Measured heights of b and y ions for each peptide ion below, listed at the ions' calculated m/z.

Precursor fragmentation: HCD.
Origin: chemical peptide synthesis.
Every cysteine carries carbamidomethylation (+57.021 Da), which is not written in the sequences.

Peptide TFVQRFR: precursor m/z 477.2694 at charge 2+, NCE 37
175.119   698 (y1), 249.123   1000 (b2), 303.677   79 (y4++), 322.187   333 (y2), 348.192   79 (b3),
353.211   206 (y5++), 426.746   349 (y6++), 478.288   63 (y3), 606.347   175 (y4), 632.352   190 (b5),
779.420   48 (b6)

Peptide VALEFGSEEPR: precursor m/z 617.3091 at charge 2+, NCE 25
171.113   340 (b2), 272.172   200 (y2), 284.197   240 (b3), 401.214   70 (y3), 411.193   70 (y7++),
413.239   260 (b4), 475.714   30 (y8++), 530.257   80 (y4), 532.256   250 (y9++), 560.308   90 (b5),
567.775   50 (y10++), 674.310   690 (y6), 821.379   1000 (y7), 950.421   560 (y8), 962.447   30 (b9),
1063.505   310 (y9), 1134.543   90 (y10)

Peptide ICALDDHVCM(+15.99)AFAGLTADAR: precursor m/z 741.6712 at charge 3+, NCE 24
175.119   40 (y1), 246.156   210 (y2), 274.122   440 (b2), 345.159   160 (b3), 361.183   50 (y3),
432.220   120 (y4), 458.243   20 (b4), 461.243   20 (y9++), 533.268   370 (y5), 542.731   30 (b9++),
573.270   20 (b5), 616.249   160 (b10++), 646.352   140 (y6), 650.295   40 (y12++), 651.767   470 (b11++),
703.373   870 (y7), 725.302   150 (b12++), 760.820   140 (b13++), 768.358   50 (y14++), 774.410   710 (y8),
789.331   150 (b14++), 825.872   90 (y15++), 845.873   20 (b15++), 883.385   130 (y16++), 896.397   30 (b16++),
921.479   170 (y9), 924.424   40 (b8), 939.927   300 (y17++), 975.446   1000 (y18++), 989.429   20 (b18++),
992.516   80 (y10), 1055.461   240 (y19++), 1084.455   30 (b9), 1299.582   30 (y12), 1302.528   60 (b11),
1449.596   30 (b12), 1520.633   20 (b13), 1577.655   20 (b14)

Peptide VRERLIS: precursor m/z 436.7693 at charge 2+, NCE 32
106.050   180 (y1), 219.134   197 (y2), 256.177   98 (b2), 271.164   1000 (b4++), 327.706   787 (b5++),
384.248   672 (b6++), 385.219   82 (b3), 387.235   213 (y6++), 488.319   197 (y4), 617.362   672 (y5)

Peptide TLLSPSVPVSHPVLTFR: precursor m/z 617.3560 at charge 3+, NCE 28
175.119   20 (y1), 215.139   870 (b2), 328.223   170 (b3), 366.724   30 (y6++), 415.255   110 (b4),
423.235   20 (y3), 478.769   40 (y8++), 576.830   880 (y10++), 626.364   110 (y11++), 669.880   90 (y12++),
718.406   1000 (y13++), 732.440   270 (y6), 761.922   460 (y14++), 818.464   300 (y15++), 869.499   80 (y7),
956.531   90 (y8), 1055.600   30 (y9), 1152.652   660 (y10), 1338.753   20 (y12)

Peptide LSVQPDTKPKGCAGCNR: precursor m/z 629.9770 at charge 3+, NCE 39
175.119   120 (y1), 201.123   130 (b2), 461.703   60 (y8++), 506.214   50 (y4), 510.229   260 (y9++),
574.277   60 (y10++), 577.251   100 (y5), 624.800   120 (y11++), 682.314   50 (y12++), 730.840   260 (y13++),
737.282   60 (y6), 794.303   280 (y7), 844.404   20 (y15++), 922.398   100 (y8), 1019.451   1000 (y9),
1147.546   30 (y10), 1248.594   40 (y11), 1363.620   30 (y12), 1460.673   30 (y13)

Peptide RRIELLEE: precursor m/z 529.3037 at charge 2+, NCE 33
148.060   170 (y1), 277.103   130 (y2), 278.172   320 (b4++), 334.714   100 (b5++), 391.256   400 (b6++),
455.777   1000 (b7++), 555.336   90 (b4), 668.420   130 (b5)

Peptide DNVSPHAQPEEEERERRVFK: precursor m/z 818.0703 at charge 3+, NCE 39
147.113   100 (y1), 230.077   1000 (b2), 329.146   160 (b3), 416.178   60 (b4), 495.801   40 (y7++),
549.351   80 (y4), 560.323   70 (y8++), 624.844   50 (y9++), 650.289   30 (b6), 689.365   40 (y10++),
705.452   70 (y5), 721.326   40 (b7), 802.413   170 (y12++), 866.442   80 (y13++), 901.961   210 (y14++),
970.490   80 (y15++), 1019.017   140 (y16++), 1062.533   90 (y17++)

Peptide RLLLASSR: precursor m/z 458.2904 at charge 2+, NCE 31
175.119   1000 (y1), 270.192   50 (b2), 349.183   25 (y3), 383.277   125 (b3), 420.220   125 (y4),
496.361   225 (b4), 533.304   200 (y5), 567.398   300 (b5), 646.388   475 (y6), 654.430   300 (b6),
741.462   250 (b7), 759.472   700 (y7)

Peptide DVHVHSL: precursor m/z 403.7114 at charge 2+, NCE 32
110.071   909 (imm(H)), 132.102   364 (y1), 215.103   76 (b2), 219.134   379 (y2), 294.648   273 (b5++),
296.664   424 (y5++), 346.198   121 (y6++), 352.162   879 (b3), 356.193   1000 (y3), 451.230   348 (b4),
455.261   136 (y4), 588.289   136 (b5), 592.320   212 (y5), 675.321   76 (b6)

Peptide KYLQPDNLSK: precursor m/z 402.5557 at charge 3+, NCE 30
147.113   370 (y1), 234.145   619 (y2), 292.166   261 (b2), 337.179   511 (y6++), 347.229   228 (y3),
401.209   217 (y7++), 405.250   772 (b3), 461.272   478 (y4), 533.308   120 (b4), 539.282   98 (y9++),
576.299   446 (y5), 673.352   1000 (y6)

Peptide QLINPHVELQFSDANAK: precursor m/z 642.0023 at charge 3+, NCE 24
147.113   38 (y1), 242.150   231 (b2), 376.682   154 (y7++), 403.230   115 (y4), 440.712   77 (y8++),
466.253   77 (b8++), 518.257   154 (y5), 522.795   77 (b9++), 605.289   654 (y6), 679.839   269 (y12++),
703.389   77 (b6), 728.365   923 (y13++), 752.357   1000 (y7), 785.386   461 (y14++), 841.928   1000 (y15++),
880.416   269 (y8), 898.471   192 (y16++), 993.500   115 (y9), 1122.543   192 (y10), 1221.611   77 (y11)